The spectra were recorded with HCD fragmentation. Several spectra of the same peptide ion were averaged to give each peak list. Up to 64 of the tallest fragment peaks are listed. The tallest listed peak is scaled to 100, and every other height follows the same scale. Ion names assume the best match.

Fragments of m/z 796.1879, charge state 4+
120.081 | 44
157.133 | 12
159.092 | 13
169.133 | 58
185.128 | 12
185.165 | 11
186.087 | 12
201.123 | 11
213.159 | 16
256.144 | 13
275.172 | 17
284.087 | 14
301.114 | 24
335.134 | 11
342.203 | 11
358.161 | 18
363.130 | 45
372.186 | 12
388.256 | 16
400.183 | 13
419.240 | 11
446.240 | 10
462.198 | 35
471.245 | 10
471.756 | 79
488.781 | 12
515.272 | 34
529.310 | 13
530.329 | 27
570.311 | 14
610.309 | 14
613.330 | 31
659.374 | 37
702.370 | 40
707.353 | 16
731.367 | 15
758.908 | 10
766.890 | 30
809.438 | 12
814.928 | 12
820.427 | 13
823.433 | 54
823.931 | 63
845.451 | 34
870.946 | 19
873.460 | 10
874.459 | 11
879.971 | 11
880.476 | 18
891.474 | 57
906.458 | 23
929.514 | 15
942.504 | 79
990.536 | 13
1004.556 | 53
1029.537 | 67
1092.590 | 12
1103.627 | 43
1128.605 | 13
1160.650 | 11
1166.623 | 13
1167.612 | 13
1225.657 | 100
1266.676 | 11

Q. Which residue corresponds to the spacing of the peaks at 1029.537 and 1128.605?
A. A residue mass of 99.068, that of valine (V), matches the observed gap of 99.068.

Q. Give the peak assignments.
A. y3 +GAK (275.172); y4 +L (388.256); y6 +AA (530.329); y7 +E (659.374); y8 +W (845.451); y9 +P (942.504); y9++ (471.756); y10 +S (1029.537); y10++ (515.272); y11 +V (1128.605); y12 +P (1225.657); y12++ (613.330); b2 +IA (185.128); b4 +PH (419.240); b8 (891.474); b8++ (446.240); b9 +I (1004.556); b10 +V (1103.627); b11 +G (1160.650); b13++ +QD (702.370); b14++ +L (758.908); b15++ +E (823.433); b16++ +I (879.971); b17++ +V (929.514); y2-NH3 (201.123); b8-H2O (873.460); a2 (157.133); internal-IV-CO (185.165); internal-GQ (186.087); internal-IV (213.159); internal-GQD (301.114); internal-EIV (342.203); internal-DLE (358.161); internal-VGQD (400.183); internal-DLEI (471.245); internal-PHPLFD (707.353); F immonium (120.081); W immonium (159.092); b15++ 13C (823.931); b8-H2O 13C (874.459); b16++ 13C (880.476)

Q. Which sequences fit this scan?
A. {"IAPHPLFDIVGQDLEIVVPVSPWEAALGAK": "99%"}

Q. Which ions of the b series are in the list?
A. b2, b4, b8, b9, b10, b11, b13, b14, b15, b16 and b17.

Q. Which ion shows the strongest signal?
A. m/z 1225.657 is due to y12, that is, the last 12 residues (PVSPWEAALGAK), charge 1+.

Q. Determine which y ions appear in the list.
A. y3, y4, y6, y7, y8, y9, y10, y11 and y12.

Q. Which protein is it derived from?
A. Curved DNA-binding protein (cbpA, P36659), residues 198 to 227.